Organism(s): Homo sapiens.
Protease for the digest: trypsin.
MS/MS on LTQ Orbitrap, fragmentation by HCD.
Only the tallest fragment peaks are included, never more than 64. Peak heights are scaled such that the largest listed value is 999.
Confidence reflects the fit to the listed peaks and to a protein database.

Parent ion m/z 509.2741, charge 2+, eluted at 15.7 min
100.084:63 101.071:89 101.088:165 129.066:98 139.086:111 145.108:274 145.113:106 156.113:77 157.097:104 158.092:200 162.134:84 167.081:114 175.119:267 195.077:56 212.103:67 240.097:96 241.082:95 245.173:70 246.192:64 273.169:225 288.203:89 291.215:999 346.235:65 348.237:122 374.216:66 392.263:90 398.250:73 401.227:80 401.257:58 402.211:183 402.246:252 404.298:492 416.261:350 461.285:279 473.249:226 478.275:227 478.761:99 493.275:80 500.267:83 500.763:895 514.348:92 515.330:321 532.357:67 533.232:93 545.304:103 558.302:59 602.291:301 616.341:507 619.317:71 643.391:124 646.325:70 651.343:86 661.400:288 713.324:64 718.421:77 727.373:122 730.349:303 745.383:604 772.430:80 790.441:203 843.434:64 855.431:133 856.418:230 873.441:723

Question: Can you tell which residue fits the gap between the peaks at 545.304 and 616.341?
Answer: The gap equals 71.037 and corresponds to alanine (A), which has a residue mass of 71.037.

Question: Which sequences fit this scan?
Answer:
1) [+144.1021]-QEAEQLR | 0.99

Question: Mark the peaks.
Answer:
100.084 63 none
101.071 89 imm Q
101.088 165 none
129.066 98 none
139.086 111 none
145.108 274 tag ion
145.113 106 none
156.113 77 none
157.097 104 none
158.092 200 y(1)-NH3
162.134 84 none
167.081 114 none
175.119 267 y(1)
195.077 56 none
212.103 67 none
240.097 96 none
241.082 95 none
245.173 70 a(1)
246.192 64 none
273.169 225 b(1)
288.203 89 y(2)
291.215 999 none
346.235 65 none
348.237 122 none
374.216 66 a(2)
392.263 90 none
398.250 73 y(3)-H2O
401.227 80 none
401.257 58 none
402.211 183 b(2)
402.246 252 none
404.298 492 none
416.261 350 y(3)
461.285 279 none
473.249 226 b(3)
478.275 227 none
478.761 99 none
493.275 80 none
500.267 83 parent-H2O++
500.763 895 parent-NH3++
514.348 92 none
515.330 321 none
532.357 67 none
533.232 93 none
545.304 103 y(4)
558.302 59 none
602.291 301 b(4)
616.341 507 y(5)
619.317 71 none
643.391 124 none
646.325 70 none
651.343 86 none
661.400 288 none
713.324 64 b(5)-NH3
718.421 77 none
727.373 122 y(6)-H2O
730.349 303 b(5)
745.383 604 y(6)
772.430 80 none
790.441 203 none
843.434 64 b(6)
855.431 133 none
856.418 230 none
873.441 723 none

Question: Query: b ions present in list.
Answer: b1, b2, b3, b4, b5 and b6.